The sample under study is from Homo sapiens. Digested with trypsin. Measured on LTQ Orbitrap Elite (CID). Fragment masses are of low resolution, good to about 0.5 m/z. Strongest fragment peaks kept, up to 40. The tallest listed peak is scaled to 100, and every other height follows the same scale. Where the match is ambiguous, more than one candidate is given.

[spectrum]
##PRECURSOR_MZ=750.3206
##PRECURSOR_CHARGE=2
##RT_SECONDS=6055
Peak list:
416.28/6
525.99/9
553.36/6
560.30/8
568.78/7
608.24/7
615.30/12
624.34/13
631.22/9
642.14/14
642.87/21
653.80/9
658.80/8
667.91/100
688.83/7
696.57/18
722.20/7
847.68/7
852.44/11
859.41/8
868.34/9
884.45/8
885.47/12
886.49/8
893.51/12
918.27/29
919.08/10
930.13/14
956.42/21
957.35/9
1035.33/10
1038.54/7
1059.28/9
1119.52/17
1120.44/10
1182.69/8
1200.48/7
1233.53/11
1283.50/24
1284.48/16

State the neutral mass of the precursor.
1498.627 Da, where the mass equals 2 times (m/z − 1.00728).

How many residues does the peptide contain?
The peptide is 12 residues long.

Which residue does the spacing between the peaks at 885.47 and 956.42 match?
Peak-to-peak difference 70.95; matches alanine (A), residue mass 71.04.

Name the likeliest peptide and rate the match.
VVTFC[+57.0215]DYAYNTF [0.99]

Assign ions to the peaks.
1283.50 = y10-H2O, 956.42 = b8, 1119.52 = b9, 615.30 = y5, 893.51 = y7, 885.47 = b7, 1233.53 = b10, 1120.44 = b9 iso1, 957.35 = b8 iso1, 886.49 = b7 iso1, 722.20 = b6, 1200.48 = y9

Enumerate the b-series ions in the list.
b6, b7, b8, b9 and b10.

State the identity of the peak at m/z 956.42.
m/z 956.42: b8, the first 8 residues (VVTFCDYA), charge 1+.

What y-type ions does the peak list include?
y5, y7 and y9.